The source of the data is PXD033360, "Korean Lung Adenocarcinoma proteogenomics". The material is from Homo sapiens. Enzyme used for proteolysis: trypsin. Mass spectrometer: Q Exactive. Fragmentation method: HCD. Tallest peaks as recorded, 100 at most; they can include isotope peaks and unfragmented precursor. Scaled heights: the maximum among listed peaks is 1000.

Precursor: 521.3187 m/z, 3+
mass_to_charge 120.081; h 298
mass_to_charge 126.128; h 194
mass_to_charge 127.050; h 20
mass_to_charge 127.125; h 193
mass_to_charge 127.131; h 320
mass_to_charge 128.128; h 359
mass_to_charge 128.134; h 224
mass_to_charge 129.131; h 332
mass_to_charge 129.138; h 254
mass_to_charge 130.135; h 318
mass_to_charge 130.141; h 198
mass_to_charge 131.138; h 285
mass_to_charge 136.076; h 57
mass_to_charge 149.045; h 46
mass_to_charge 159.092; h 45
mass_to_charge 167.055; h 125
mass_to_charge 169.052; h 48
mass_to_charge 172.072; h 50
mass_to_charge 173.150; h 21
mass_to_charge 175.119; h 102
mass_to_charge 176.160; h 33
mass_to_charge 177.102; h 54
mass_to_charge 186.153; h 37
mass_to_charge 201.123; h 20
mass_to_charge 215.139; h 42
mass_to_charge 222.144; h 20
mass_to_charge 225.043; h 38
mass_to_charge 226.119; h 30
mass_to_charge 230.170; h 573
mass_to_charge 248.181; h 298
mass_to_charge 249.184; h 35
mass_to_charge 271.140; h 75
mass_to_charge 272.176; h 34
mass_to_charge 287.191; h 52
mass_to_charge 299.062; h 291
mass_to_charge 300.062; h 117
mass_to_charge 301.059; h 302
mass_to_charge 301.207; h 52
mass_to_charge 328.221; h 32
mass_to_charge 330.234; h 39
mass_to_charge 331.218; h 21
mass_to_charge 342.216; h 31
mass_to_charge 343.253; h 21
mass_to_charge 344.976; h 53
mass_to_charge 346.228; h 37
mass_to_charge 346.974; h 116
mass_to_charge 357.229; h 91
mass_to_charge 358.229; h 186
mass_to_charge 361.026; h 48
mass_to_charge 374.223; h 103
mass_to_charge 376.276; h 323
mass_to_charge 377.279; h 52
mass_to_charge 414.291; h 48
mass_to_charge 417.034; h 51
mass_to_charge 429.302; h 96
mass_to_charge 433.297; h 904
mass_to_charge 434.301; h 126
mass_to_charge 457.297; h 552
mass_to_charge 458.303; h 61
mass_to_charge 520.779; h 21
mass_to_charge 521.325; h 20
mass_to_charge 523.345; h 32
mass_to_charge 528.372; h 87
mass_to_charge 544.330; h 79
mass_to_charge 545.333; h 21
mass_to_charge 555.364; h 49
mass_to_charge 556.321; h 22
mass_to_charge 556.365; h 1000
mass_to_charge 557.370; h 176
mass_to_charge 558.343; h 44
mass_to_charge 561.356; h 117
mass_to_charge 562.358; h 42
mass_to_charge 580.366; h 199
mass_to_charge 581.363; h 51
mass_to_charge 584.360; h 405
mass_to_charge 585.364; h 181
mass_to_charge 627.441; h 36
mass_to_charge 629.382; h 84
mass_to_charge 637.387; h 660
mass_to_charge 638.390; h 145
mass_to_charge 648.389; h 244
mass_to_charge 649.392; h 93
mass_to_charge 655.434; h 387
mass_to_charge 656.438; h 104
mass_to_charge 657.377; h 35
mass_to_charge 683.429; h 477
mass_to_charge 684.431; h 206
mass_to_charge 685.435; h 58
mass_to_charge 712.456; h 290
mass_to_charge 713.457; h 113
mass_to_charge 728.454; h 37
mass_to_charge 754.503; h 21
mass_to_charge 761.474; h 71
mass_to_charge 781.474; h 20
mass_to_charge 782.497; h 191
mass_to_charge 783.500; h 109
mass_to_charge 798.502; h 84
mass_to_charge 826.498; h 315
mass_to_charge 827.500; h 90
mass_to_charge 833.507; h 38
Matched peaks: 376.276 y1 +K(tmt); 433.297 y2 +G; 580.366 y3 +F; 637.387 y4 +G; 287.191 b1 +(tmt)-G; 358.229 b2 +A; 457.297 b3 +V; 556.365 b4 +V; 655.434 b5 +V; 712.456 b6 +G; 826.498 b7 +N; 562.358 y3-H2O; 330.234 a2; 429.302 a3; 528.372 a4; 627.441 a5; 798.502 a7; 781.474 precursor 2+; 172.072 internal GN; 271.140 internal VGN; 120.081 imm(F); 230.170 tag ion; 126.128 reporter; 127.125 reporter; 127.131 reporter; 128.128 reporter; 128.134 reporter; 129.131 reporter; 129.138 reporter; 130.135 reporter; 130.141 reporter; 131.138 reporter; 377.279 y1 13C; 434.301 y2 13C; 458.303 b3 13C; 557.370 b4 13C; 638.390 y4 13C; 656.438 b5 13C; 713.457 b6 13C; 827.500 b7 13C
Leading candidate: (tmt)-GAVVVGNVGFGK(tmt)
Confidence: secure
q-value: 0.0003
Observed mass: 1560.934 Da